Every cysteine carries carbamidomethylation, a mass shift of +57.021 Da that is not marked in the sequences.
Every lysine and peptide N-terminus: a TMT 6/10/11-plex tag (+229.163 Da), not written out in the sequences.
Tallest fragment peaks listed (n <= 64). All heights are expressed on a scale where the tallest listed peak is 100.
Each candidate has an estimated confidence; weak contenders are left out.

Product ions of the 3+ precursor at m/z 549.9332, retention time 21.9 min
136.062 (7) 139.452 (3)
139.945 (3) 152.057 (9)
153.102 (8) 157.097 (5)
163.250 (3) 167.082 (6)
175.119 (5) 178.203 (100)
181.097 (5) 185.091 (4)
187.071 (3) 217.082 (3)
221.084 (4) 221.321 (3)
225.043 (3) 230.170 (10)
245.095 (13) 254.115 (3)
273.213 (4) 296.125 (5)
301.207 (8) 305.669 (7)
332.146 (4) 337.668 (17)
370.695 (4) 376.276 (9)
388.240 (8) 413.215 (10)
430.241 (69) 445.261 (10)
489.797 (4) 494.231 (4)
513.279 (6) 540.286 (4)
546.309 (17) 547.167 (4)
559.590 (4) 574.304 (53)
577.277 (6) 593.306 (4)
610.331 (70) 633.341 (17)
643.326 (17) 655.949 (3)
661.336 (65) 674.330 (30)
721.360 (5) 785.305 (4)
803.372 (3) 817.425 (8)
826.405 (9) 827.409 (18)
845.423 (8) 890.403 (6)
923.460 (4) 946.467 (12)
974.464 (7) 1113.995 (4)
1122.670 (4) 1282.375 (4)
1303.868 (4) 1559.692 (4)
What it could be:
1) ASGESPSEPM(ox)PTGR - near certain
Modified residues: oxidation on M10 | Formula: C64[13C]4H111N18[15N]O26S | Precursor error: +0.3 ppm | Matched intensity: 71% | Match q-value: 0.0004 | Neutral mass: 1646.778 Da
Annotated peaks:
  175.119 y1
  430.241 y4
  577.277 y5
  674.330 y6
  337.668 y6(2+)
  803.372 y7
  890.403 y8
  494.231 y9(2+)
  301.207 b1
  388.240 b2
  445.261 b3
  574.304 b4
  661.336 b5
  845.423 b7
  974.464 b8
  413.215 y4-NH3
  513.279 y5-CH4SO
  610.331 y6-CH4SO
  305.669 y6-CH4SO(2+)
  826.405 y8-CH4SO
  923.460 y9-CH4SO
  643.326 b5-H2O
  827.409 b7-H2O
  273.213 a1
  546.309 a4
  633.341 a5
  817.425 a7
  946.467 a8
  157.097 internal SP-CO
  167.082 internal SP-H2O
  185.091 internal SP
  187.071 internal GE
  217.082 internal ES
  245.095 internal PM(ox)
  230.170 cleaved tag

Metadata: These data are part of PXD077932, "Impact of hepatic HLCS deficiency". The biological source of the sample is Mus musculus. Recorded for this sample: run type: fraction series; material: liver; genotype: Hlcs floxed; time: 24 h fasted; tmt mix: eGFP-injected control and iCre-injected Hlcs liver knockout; fraction: 19. The protein sample was treated with trypsin for digestion. Fragmentation by HCD; spectra measured on Orbitrap Fusion Lumos.